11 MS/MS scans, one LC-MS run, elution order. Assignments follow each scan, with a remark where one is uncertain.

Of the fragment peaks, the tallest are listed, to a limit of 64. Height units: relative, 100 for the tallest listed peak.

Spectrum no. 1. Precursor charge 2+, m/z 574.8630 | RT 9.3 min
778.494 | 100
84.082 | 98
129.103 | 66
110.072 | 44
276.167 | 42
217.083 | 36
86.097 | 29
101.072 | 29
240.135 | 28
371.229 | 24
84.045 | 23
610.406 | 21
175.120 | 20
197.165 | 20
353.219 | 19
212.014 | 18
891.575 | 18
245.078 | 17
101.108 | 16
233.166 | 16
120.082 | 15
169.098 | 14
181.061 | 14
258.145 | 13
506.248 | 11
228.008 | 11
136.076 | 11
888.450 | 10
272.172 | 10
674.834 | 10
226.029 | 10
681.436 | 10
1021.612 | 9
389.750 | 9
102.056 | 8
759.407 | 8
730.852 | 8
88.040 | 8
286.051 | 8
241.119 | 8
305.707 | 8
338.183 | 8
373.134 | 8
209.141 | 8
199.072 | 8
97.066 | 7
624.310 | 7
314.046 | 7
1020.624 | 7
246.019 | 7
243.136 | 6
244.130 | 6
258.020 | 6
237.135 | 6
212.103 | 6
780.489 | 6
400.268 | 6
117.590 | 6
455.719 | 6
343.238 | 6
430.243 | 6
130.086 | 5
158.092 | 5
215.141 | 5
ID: KELPAPIKPR (confidence 99%)
Protein: Putative Nitrite oxidoreductase, cytochrome c containing membrane subunit (NITMOv2_3640, A0A0K2GHE3) | Residues whose order the peaks leave open: P6-I7
Ions assigned:
y7	778.494
K-17 immonium	84.082
L/I immonium	86.097
b2-18	240.135
b3	371.229
E-18 immonium	84.045
y5	610.406
y1	175.120
b3-18	353.219
y8	891.575
a1	101.108
b2	258.145
y2	272.172
y6	681.436
y7^2	389.750
E immonium	102.056
b2-17	241.119
y5^2	305.707
y9	1020.624
y3	400.268
a3	343.238
y1-17	158.092

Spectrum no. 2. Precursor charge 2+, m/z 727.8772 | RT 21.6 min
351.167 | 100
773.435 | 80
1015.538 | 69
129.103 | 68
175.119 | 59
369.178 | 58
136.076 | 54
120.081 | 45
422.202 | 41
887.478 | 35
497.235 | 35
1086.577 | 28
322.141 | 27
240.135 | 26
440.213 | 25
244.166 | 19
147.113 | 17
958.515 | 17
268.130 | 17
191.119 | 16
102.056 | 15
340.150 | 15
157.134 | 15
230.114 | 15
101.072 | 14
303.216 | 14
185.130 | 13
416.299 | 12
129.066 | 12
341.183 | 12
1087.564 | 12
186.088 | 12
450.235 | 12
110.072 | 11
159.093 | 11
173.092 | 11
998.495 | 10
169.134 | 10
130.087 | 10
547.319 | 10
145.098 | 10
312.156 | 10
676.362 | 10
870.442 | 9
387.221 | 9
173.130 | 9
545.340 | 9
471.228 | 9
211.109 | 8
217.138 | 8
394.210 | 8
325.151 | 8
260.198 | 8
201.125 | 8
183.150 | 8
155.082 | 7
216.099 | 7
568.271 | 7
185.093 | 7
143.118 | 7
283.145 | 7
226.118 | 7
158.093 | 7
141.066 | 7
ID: APAAGEANLAVWER (confidence 80%); anything else (confidence 20%)
Ions assigned:
y6	773.435
y1	175.119
y7	887.478
b6	497.235
b3	240.135
y8	958.515
E immonium	102.056
y9	1087.564
W immonium	159.093
y7-17	870.442
b7	568.271
y1-17	158.093

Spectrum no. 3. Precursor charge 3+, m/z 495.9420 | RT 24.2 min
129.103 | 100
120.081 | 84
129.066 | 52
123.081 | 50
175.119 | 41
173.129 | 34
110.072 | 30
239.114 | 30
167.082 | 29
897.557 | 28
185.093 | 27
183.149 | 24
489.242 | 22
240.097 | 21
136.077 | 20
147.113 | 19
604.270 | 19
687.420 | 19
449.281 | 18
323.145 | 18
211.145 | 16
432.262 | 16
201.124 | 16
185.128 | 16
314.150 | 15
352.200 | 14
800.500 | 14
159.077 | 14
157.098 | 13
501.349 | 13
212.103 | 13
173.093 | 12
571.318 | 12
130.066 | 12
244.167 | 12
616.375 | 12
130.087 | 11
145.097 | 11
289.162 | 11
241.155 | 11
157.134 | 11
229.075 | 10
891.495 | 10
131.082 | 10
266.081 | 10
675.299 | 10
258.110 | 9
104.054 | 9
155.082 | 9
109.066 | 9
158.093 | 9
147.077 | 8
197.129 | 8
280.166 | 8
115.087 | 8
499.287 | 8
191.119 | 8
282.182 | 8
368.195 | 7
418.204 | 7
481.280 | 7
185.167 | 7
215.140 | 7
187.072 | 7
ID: EQPSFPLADVVKR (confidence 99%)
Protein: Uncharacterized protein (NITMOv2_2242, A0A0K2GCI4) | Residues whose order the peaks leave open: E1-Q2, P3-F5, V10-K12
Ions assigned:
F immonium	120.081
y1	175.119
y8	897.557
b2-18	240.097
y6	687.420
y8^2	449.281
y7	800.500
y4	501.349
y5	616.375
b2	258.110
y1-17	158.093
internal PLA	282.182

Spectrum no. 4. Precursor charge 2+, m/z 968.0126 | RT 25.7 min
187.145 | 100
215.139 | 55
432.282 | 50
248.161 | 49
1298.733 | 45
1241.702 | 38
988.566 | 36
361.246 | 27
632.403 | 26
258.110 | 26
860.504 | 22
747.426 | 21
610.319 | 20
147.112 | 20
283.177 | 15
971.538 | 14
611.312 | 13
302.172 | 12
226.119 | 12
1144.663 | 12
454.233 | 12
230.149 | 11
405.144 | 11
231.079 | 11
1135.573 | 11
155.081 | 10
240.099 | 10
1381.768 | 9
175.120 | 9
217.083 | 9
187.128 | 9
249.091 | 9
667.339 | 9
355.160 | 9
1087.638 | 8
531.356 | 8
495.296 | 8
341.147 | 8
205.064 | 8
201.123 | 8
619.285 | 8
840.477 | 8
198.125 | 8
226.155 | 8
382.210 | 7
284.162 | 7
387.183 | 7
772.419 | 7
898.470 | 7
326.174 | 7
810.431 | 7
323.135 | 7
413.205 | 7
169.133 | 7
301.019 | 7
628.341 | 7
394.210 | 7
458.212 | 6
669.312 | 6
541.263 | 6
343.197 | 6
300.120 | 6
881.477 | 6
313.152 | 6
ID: TISSTM(ox)GPGVQLDTVALTK (confidence 99%)
Protein: Large ribosomal subunit protein uL1 (rplA, A0A0K2G9K8) | Residues whose order the peaks leave open: T1-I2, S4-M6
Ions assigned:
a2	187.145
b2	215.139
y4	432.282
y2	248.161
y13	1298.733
y12	1241.702
y9	988.566
y3	361.246
y6	632.403
y8	860.504
y7	747.426
internal PGVQLD	610.319
y1	147.112
y9-17	971.538
b3	302.172
y11	1144.663
y2-18	230.149
internal TM(ox)-18	231.079
internal GP	155.081
y14-64	1381.768
internal DT	217.083
internal TM(ox)	249.091
y10	1087.638
y5	531.356
internal PGVQL	495.296
internal M(ox)G	205.064
internal IS	201.123
b6-18	619.285
internal PGVQ	382.210
b3-18	284.162

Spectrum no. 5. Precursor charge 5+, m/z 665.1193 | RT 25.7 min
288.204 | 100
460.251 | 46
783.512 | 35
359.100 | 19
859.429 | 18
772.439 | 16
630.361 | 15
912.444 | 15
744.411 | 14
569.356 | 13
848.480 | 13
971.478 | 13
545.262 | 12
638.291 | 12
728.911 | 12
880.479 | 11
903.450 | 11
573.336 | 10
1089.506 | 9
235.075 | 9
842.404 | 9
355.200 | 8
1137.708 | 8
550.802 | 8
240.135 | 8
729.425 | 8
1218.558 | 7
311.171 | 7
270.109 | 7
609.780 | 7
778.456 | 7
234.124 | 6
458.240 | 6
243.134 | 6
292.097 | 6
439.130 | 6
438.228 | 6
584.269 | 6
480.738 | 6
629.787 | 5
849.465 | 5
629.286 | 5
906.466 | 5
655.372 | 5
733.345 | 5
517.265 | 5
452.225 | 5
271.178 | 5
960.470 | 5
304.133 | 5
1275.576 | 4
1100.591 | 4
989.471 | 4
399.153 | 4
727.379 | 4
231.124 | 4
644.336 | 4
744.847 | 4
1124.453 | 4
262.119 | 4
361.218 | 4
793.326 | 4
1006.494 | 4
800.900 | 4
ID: KHNHTDGLGEEGPN(deam)GEGKPVNFFDNGIGDIR (confidence 60%); KHNHTDGLGEEGPNGEGKPVN(deam)FFDNGIGDIR (confidence 20%); KHNHTDGLGEEGPNGEGKPVNFFDNGIGDIR selected as M+1 (confidence 10%)
The 1 Da shift has two readings: isotope or deamidation.
Protein: Transporter (NITMOv2_1616, A0A0K2GAS0)
Ions assigned for the first candidate:
y2	288.204
y4	460.251
y8	859.429
y6	630.361
y7	744.411
b10^2	545.262
b12^2	638.291
b8	903.450
y5	573.336
b10	1089.506
y8-17	842.404
b11	1218.558
internal PVN	311.171
internal GPN(deam)	270.109
b11^2	609.780
internal NF-28	234.124
internal PVNF	458.240
internal PN(deam)GEGK	584.269
b9^2	480.738
b12-17^2	629.787
b12-18^2	629.286
b6	733.345
b4	517.265
b8^2	452.225
y2-17	271.178
b9	960.470
b12	1275.576
y9-17	989.471
internal EGPN(deam)	399.153
y7-17	727.379
internal NF	262.119
y9	1006.494

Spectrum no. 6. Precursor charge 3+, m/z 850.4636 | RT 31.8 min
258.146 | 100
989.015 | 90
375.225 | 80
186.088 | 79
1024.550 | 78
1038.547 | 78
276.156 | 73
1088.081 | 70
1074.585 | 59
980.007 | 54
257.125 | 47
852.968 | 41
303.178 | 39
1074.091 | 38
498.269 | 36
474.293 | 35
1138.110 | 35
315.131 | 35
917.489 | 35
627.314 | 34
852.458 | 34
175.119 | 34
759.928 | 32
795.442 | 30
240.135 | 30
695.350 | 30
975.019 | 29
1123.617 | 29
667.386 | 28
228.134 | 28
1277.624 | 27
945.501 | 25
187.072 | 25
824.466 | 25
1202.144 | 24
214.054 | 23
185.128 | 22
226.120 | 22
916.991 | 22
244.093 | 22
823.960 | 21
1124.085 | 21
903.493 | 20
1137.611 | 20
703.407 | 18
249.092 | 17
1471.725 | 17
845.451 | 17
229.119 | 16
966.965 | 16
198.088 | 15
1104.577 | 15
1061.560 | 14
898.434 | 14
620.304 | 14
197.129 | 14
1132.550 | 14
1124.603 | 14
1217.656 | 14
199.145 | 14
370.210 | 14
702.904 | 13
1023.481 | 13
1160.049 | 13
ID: (fo)-RALEEPIRQIVANAGGEGSVVVEK (confidence 35%); anything else (confidence 65%)
Ions assigned:
y2-18	258.146
b19^2	989.015
y3	375.225
internal AN	186.088
b20^2	1038.547
y2	276.156
b21^2	1088.081
b19-18^2	980.007
internal ANA	257.125
b16^2 isotope	852.968
b4	498.269
y4	474.293
b22^2 isotope	1138.110
internal AGGE	315.131
b17^2 isotope	917.489
b5	627.314
b16^2	852.458
b13^2	759.928
b14^2	795.442
b11^2	667.386
b18^2	945.501
internal GE	187.072
b15^2 isotope	824.466
b23^2	1202.144
internal AL	185.128
b17^2	916.991
internal GGE	244.093
b15^2	823.960
y9	903.493
b22^2	1137.611
b12^2 isotope	703.407
internal VE	229.119
b9-17	1104.577
b10-17	1217.656
internal VV	199.145
b12^2	702.904

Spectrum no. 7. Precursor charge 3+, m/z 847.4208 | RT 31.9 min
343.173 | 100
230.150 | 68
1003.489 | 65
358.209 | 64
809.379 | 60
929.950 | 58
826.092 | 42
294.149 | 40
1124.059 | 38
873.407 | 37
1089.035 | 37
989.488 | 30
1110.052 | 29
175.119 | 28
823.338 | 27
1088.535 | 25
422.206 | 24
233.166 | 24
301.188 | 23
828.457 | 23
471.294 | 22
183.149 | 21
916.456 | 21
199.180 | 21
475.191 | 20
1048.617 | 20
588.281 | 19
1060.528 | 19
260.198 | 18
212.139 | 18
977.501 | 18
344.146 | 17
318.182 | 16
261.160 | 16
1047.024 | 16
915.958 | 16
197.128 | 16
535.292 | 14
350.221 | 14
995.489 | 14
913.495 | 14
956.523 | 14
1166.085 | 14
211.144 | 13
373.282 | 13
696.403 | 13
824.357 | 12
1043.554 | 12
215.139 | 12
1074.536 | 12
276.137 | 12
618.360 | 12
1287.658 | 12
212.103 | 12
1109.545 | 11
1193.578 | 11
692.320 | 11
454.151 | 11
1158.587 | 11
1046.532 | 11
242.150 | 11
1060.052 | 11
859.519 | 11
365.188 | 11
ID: RADYWMPLRPESDGALFLGAM(ox)K (confidence 90%)
Protein: Putative Nitrite oxidoreductase, alpha subunit (NITMOv2_4538, A0A0K2GJY5) | Residues whose order the peaks leave open: R1-D3, Y4-W5, M6-D13, G14-A15, M21-K22
Ions assigned:
b3	343.173
y2-64	230.150
b17^2	1003.489
y4-64	358.209
b13^2	809.379
b16^2	929.950
precursor-64^3	826.092
y2	294.149
b20^2	1124.059
b15^2	873.407
b19^2 isotope	1089.035
b19^2	1088.535
y4	422.206
y3-64	301.188
y5-64	471.294
y17-17^2	916.456
internal FLG	318.182
y17-18^2	915.958
y5	535.292
y2-18	276.137
y6-64	618.360
y13-64	1287.658
b5	692.320
internal GAL	242.150
y3	365.188

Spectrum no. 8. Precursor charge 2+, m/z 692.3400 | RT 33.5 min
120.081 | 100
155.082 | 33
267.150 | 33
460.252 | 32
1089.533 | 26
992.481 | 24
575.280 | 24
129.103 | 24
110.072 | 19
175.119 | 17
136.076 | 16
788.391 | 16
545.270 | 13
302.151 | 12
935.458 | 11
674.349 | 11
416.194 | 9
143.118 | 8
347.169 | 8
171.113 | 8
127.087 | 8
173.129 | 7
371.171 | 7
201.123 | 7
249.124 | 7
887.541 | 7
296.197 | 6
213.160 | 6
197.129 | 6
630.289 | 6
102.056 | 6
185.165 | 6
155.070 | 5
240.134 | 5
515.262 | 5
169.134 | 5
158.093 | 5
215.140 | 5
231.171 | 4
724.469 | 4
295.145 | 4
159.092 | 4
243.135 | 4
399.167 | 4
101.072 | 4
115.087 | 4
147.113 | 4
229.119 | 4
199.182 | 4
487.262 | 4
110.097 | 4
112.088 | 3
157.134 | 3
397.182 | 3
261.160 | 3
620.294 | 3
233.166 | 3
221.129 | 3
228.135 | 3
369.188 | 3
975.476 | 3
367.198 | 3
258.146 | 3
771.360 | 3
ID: FFPGFNVDLGRD (confidence 99%)
Protein: Large ribosomal subunit protein bL27 (rpmA, A0A0K2G8Y6) | Residues whose order the peaks leave open: G10-D12
Ions assigned:
F immonium	120.081
internal PG	155.082
a2	267.150
y4	460.252
y10	1089.533
y9	992.481
y5	575.280
y7	788.391
y10^2	545.270
internal FPG	302.151
y8	935.458
y6	674.349
internal PGFN	416.194
internal LG-28	143.118
y3	347.169
internal LG	171.113
internal PG-28	127.087
internal DL-28	201.123
internal PGFNVD	630.289
internal PGFNV	515.262
b2	295.145
internal DL	229.119
R-17 immonium	112.088
y7-17	771.360

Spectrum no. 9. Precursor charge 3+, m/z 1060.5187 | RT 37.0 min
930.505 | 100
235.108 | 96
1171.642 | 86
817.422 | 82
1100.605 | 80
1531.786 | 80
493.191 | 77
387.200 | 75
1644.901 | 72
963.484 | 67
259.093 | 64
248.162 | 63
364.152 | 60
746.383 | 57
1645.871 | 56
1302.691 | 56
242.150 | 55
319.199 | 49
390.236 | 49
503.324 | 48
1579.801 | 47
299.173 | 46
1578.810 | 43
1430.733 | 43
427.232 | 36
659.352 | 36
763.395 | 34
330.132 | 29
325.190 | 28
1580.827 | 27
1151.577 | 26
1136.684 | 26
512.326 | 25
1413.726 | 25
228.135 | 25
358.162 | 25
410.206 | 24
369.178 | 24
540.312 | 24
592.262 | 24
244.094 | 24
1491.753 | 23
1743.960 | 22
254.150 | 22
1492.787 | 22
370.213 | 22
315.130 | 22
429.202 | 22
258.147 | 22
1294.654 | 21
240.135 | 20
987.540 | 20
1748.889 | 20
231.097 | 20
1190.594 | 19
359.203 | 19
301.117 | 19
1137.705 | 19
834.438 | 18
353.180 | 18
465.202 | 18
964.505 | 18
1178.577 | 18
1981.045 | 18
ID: YAEEVGEGTGQDAQVLTQMAGILASSGKPDR selected as M+1 (confidence 90%); YAEEVGEGTGQ(deam)DAQVLTQMAGILASSGKPDR (confidence 5%)
The 1 Da shift has two readings: isotope or deamidation.
Protein: Uncharacterized protein (NITMOv2_3773, A0A0K2GH35) | Residues whose order the peaks leave open: Y1-A2, G6-Q14, G21-I22, S26-G27, P29-R31
Ions assigned for the first candidate:
y9	930.505
b2	235.108
y12	1171.642
y8	817.422
y11	1100.605
y15	1531.786
b4	493.191
y3	387.200
y16	1644.901
internal EE	259.093
b3	364.152
y7	746.383
y13	1302.691
internal AGI	242.150
internal AQV	299.173
y14	1430.733
y6	659.352
internal AEE	330.132
y14-17	1413.726
internal QV	228.135
internal EEV	358.162
b5	592.262
internal QD	244.094
y17	1743.960
internal SGKP	370.213
internal QDA	315.130
internal AEEV	429.202
y4^2	258.147
internal EE-28	231.097
internal GQD	301.117
a4	465.202

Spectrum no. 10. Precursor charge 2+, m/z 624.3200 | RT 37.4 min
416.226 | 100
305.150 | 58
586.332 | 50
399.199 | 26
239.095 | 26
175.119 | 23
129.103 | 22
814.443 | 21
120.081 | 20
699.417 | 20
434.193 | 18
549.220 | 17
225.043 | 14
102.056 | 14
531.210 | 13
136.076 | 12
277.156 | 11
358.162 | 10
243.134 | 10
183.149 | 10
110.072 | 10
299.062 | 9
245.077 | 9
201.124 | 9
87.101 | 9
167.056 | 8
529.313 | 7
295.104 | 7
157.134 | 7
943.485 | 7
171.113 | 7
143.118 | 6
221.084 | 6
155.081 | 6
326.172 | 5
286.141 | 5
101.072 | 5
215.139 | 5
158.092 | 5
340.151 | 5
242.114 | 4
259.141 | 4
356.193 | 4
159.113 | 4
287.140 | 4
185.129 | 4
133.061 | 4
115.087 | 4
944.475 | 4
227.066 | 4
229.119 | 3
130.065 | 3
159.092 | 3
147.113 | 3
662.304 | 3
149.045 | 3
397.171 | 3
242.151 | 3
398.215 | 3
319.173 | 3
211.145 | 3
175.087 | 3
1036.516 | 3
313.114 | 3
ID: (fo)-YLEDLGIPGSR (confidence 90%)
Protein: Peptidoglycan-associated lipoprotein (pal, A0A0K2GHI1) | Residues whose order the peaks leave open: Y1-L2, G9-S10
Ions assigned:
y4	416.226
b2	305.150
y6	586.332
y4-17	399.199
y1	175.119
y8	814.443
y7	699.417
b3	434.193
b4	549.220
E immonium	102.056
b4-18	531.210
Y immonium	136.076
a2	277.156
internal LED	358.162
internal LE	243.134
internal IP-28	183.149
internal ED	245.077
internal DL-28	201.124
y5	529.313
y9	943.485
internal LG	171.113
internal LG-28	143.118
internal PG	155.081
internal DLG	286.141
internal LE-28	215.139
y1-17	158.092
internal LED-18	340.151
internal PGS	242.114
b2-18	287.140
internal ED-18	227.066
internal DL	229.119
b5	662.304
y4-18	398.215
y3	319.173
internal IP	211.145

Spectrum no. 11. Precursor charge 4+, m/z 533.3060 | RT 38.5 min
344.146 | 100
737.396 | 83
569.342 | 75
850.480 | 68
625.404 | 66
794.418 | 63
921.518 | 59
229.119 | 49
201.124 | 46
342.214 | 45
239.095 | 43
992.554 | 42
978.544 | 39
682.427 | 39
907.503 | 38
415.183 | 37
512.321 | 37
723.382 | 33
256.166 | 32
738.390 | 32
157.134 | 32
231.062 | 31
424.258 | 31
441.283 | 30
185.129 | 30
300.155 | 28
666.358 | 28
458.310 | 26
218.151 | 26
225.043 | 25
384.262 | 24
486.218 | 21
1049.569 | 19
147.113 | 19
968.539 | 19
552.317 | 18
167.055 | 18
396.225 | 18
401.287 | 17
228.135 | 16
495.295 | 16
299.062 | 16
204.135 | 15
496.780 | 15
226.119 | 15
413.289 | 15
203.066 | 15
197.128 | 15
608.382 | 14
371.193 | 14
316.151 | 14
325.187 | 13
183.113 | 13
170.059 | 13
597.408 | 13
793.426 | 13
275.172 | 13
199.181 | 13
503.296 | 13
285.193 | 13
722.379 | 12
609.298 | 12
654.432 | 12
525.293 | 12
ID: not identified

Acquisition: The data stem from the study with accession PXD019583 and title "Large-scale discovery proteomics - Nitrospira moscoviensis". Sample source (organism): Nitrospira moscoviensis. Soluble proteins: bead/sonication lysis, TCA precipitation, urea, DTT/IAM, trypsin, high pH RP fractionation (8 fractions). Membranes: French press, ultracentrifugation, DDM solubilisation, LysC/trypsin/chymotrypsin digests, Oasis HLB. Nano-LC DDA on Q Exactive Plus, duplicate injections. Recorded for this sample: strain: M-1; genome: NZ_CP011801.1; material: cells; medium: NOB mineral salts medium with nitrite; setting: membrane bioreactor, steady state; extract: membrane protein fraction (DDM solubilised). For digestion, trypsin was used.